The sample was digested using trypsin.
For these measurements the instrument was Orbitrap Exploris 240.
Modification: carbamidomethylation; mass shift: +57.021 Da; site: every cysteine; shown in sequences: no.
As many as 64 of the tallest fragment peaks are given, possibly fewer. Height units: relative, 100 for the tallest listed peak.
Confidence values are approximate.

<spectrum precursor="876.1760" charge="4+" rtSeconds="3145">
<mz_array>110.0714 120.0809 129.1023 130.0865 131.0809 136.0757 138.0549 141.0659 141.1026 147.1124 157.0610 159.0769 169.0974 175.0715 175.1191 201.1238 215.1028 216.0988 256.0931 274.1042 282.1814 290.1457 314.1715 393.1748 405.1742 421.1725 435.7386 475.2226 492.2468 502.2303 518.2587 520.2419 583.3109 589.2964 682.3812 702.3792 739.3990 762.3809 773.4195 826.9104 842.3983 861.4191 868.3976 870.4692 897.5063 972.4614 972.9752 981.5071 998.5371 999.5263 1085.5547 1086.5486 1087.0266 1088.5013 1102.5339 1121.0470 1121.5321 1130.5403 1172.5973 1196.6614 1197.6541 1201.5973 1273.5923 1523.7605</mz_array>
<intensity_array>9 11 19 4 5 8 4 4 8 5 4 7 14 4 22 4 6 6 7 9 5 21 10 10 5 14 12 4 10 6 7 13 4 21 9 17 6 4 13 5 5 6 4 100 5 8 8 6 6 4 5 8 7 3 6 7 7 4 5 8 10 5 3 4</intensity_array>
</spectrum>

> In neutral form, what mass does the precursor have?
3500.675 Da. Working: subtract the proton mass 1.00728 from the m/z, then multiply by 4.

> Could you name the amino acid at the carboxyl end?
Arginine, symbol R.

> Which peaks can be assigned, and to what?
175.1191: y1, 290.1457: y2, 405.1742: y3, 518.2587: y4, 589.2964: y5, 702.3792: y6, 773.4195: y7, 870.4692: y8, 435.7386: y8++, 998.5371: y9, 1085.5547: y10, 1172.5973: y11, 159.0769: b2, 274.1042: b3, 421.1725: b4, 520.2419: b5, 1102.5339: b10, 972.4614: b18++, 981.5071: y9-NH3, 141.0659: b2-H2O, 256.0931: b3-H2O, 502.2303: b5-H2O, 1121.5321: b21-NH3++, 131.0809: a2, 393.1748: a4, 492.2468: a5, 141.1026: internal PA-CO, 157.0610: internal SS-H2O, 169.0974: internal PA, 175.0715: internal SS, 215.1028: internal DV, 216.0988: internal SQ, 282.1814: internal PAL, 583.3109: internal PIKED, 682.3812: internal PIKEDV, 120.0809: imm(F)

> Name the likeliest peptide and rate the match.
1. GTDFVPIKEDVGPEKTDDVESASSQPALALDDR	99%

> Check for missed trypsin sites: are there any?
2 missed, following K8 and K15.

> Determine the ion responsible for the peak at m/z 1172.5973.
m/z 1172.5973 represents y11, namely the last 11 residues (SSQPALALDDR), charge 1+.

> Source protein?
Microtubule associated protein 1B (MAP1B, A0A5F9DI35), residues 1351 to 1383.

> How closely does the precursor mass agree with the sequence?
The expected m/z is 876.1771, making the error -1.3 ppm.